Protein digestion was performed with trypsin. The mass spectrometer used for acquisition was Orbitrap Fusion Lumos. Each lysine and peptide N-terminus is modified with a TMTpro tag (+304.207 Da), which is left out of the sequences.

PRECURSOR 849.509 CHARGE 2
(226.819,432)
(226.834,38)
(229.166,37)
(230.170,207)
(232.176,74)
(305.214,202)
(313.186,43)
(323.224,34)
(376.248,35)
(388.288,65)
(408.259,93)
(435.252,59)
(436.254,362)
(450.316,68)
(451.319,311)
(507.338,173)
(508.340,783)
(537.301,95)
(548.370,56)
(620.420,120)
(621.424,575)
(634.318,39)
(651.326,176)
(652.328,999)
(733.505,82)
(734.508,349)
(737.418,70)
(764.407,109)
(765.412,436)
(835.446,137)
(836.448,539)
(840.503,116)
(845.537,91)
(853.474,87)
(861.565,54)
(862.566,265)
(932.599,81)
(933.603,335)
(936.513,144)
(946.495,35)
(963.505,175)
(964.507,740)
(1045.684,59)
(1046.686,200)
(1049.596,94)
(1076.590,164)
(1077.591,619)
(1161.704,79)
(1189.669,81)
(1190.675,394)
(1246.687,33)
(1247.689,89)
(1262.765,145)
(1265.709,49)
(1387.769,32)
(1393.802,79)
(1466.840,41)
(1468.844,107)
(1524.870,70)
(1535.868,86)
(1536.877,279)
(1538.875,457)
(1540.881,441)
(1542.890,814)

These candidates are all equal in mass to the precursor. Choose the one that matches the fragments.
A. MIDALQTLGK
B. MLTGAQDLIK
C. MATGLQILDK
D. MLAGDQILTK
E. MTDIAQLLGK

E.

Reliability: 99%
Explained peaks:
tag ion	305.214
int. IAQ	313.186
a1	408.259
b1	436.254
y1	451.319
y2	508.340
b2	537.301
y3	621.424
b3-18	634.318
b3	652.328
y4	734.508
a4	737.418
b4	765.412
b5	836.448
precursor-18^2	840.503
y5-17	845.537
y5	862.566
y6	933.603
a6	936.513
b6-18	946.495
b6	964.507
y7	1046.686
a7	1049.596
b7	1077.591
y8	1161.704
b8	1190.675
b9	1247.689
y9	1262.765